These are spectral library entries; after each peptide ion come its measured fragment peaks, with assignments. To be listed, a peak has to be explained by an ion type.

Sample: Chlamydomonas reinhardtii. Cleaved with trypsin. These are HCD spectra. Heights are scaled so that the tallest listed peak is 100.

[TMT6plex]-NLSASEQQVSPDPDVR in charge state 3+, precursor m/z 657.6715
pk 112.087 2 imm. R-NH3
pk 141.065 2 internal-SA-H2O
pk 157.096 1 internal-SP-CO
pk 158.092 5 y1-NH3
pk 159.076 4 internal-SA
pk 175.118 19 y1
pk 185.091 4 internal-SP
pk 187.107 2 internal-VS
pk 189.086 2 internal-SE-CO
pk 199.071 5 internal-SE-H2O
pk 213.086 11 internal-PD
pk 217.081 6 internal-SE
pk 230.113 1 internal-EQ-CO
pk 230.169 22 whole tag
pk 240.097 16 internal-EQ-H2O
pk 243.636 1 y4(2+)
pk 257.123 3 internal-QQ
pk 257.160 5 y2-NH3
pk 258.107 4 internal-EQ
pk 274.186 100 y2
pk 284.159 1 internal-VSP
pk 300.118 1 internal-SPD
pk 312.154 4 internal-PDV
pk 328.113 4 internal-DPD
pk 344.211 12 b1
pk 349.675 1 y6(2+)
pk 425.164 1 internal-PDPD
pk 429.300 5 a2
pk 457.295 17 b2
pk 469.239 7 y4-NH3
pk 486.264 48 y4
pk 526.316 6 b3-H2O
pk 544.326 25 b3
pk 587.368 6 a4
pk 597.353 4 b4-H2O
pk 615.364 30 b4
pk 674.400 8 a5
pk 684.384 16 b5-H2O
pk 698.342 7 y6
pk 702.395 23 b5
pk 785.374 14 y7
pk 803.442 5 a6
pk 813.425 5 b6-H2O
pk 831.438 15 b6
pk 884.443 7 y8
pk 931.499 1 a7
pk 959.494 10 b7
pk 1012.496 1 y9
pk 1087.552 4 b8
Probability correct: 0.99

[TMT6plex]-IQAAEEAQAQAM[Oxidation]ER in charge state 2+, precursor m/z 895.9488
pk 158.091 4 y1-NH3
pk 175.118 24 y1
pk 230.169 46 whole tag
pk 304.160 4 y2
pk 315.258 19 a1
pk 343.253 15 b1
pk 471.311 14 b2
pk 542.348 7 b3
pk 613.384 13 b4
pk 742.425 6 b5
pk 856.422 12 y8-CH4SO
pk 863.945 100 parent-CH4SO(2+)
pk 871.465 12 b6
pk 942.506 11 b7
pk 1070.565 6 b8
pk 1114.510 4 y10-CH4SO
pk 1256.578 5 y12-CH4SO
pk 1384.639 15 y13-CH4SO
Probability correct: 0.99

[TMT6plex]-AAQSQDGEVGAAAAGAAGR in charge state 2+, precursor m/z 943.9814
pk 158.092 5 y1-NH3
pk 175.118 10 y1
pk 230.169 44 whole tag
pk 273.212 25 a1
pk 301.206 30 b1
pk 344.249 8 a2
pk 372.242 27 b2
pk 431.232 9 y5
pk 472.305 10 a3
pk 500.301 32 b3
pk 586.786 7 y14(2+)
pk 644.345 6 y8
pk 715.386 9 b5
pk 772.403 24 y10
pk 830.417 35 b6
pk 871.471 13 y11
pk 934.965 7 parent-H2O(2+)
pk 935.460 28 parent-NH3(2+)
pk 1016.484 34 b8
pk 1057.533 100 y13
pk 1115.548 10 b9
pk 1172.564 11 b10
pk 1314.636 8 b12
pk 1387.647 26 y16
pk 1586.736 7 y18
Probability correct: 0.99

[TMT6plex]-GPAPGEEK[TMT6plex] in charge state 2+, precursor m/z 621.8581
pk 141.102 3 internal-PA-CO
pk 155.081 2 internal-PG
pk 169.096 2 internal-PA
pk 230.169 87 whole tag
pk 259.196 11 a1
pk 284.123 3 internal-PGE
pk 287.190 35 b1
pk 376.274 26 y1
pk 384.243 9 b2
pk 394.719 10 y5(2+)
pk 413.165 4 internal-PGEE
pk 427.285 36 a3
pk 430.238 2 y6(2+)
pk 455.280 51 b3
pk 487.306 1 y2-H2O
pk 505.316 19 y2
pk 609.353 6 b5
pk 612.849 5 parent-H2O(2+)
pk 634.359 6 y3
pk 691.379 12 y4
pk 710.401 6 a6
pk 738.395 15 b6
pk 770.420 3 y5-H2O
pk 788.432 100 y5
pk 839.445 5 a7
pk 859.471 8 y6
pk 867.438 11 b7
pk 956.522 26 y7
Probability correct: 0.99

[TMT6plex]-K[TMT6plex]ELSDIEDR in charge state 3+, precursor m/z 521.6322
pk 112.087 11 imm. R-NH3
pk 158.092 20 y1-NH3
pk 175.118 81 y1
pk 230.169 82 whole tag
pk 273.118 8 y2-NH3
pk 290.144 43 y2
pk 294.216 3 b1(2+)
pk 358.737 20 b2(2+)
pk 415.279 6 b3(2+)
pk 458.795 3 b4(2+)
pk 507.302 2 b5-H2O(2+)
pk 516.308 100 b5(2+)
pk 532.270 31 y4
pk 572.850 8 b6(2+)
pk 637.372 12 b7(2+)
pk 647.292 3 y5
pk 694.881 12 b8(2+)
pk 734.327 3 y6
pk 847.414 10 y7
pk 976.455 4 y8
Probability correct: 0.99